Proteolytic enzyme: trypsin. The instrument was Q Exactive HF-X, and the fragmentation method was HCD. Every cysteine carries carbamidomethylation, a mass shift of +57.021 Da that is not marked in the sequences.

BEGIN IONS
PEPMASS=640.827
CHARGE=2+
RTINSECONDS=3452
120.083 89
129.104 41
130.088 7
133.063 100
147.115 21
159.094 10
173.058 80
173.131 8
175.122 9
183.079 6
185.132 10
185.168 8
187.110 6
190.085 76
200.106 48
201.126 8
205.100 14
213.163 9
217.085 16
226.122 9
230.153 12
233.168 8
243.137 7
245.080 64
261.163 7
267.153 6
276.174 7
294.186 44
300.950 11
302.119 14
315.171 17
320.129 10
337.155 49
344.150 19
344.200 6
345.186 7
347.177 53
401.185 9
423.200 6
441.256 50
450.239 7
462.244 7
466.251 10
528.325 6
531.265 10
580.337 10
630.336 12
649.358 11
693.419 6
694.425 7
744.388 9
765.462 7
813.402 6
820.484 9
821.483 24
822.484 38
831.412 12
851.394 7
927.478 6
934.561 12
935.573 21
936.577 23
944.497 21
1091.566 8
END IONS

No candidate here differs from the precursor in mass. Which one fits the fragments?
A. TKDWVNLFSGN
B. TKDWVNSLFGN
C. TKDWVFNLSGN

The answer is B. Per candidate, the matched b and y ions number 6 for A, 10 for B and 6 for C.

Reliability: 99%
Ion assignments: 133.063 (y1) | 190.085 (y2) | 337.155 (y3) | 450.239 (y4) | 230.153 (b2) | 531.265 (b4) | 630.336 (b5) | 831.412 (b7) | 944.497 (b8) | 1091.566 (b9) | 173.058 (y2-NH3) | 320.129 (y3-NH3) | 813.402 (b7-H2O) | 927.478 (b8-NH3) | 315.171 (int(NSL)) | 401.185 (int(DWV)) | 462.244 (int(NSLF)) | 120.083 (imm F) | 159.094 (imm W)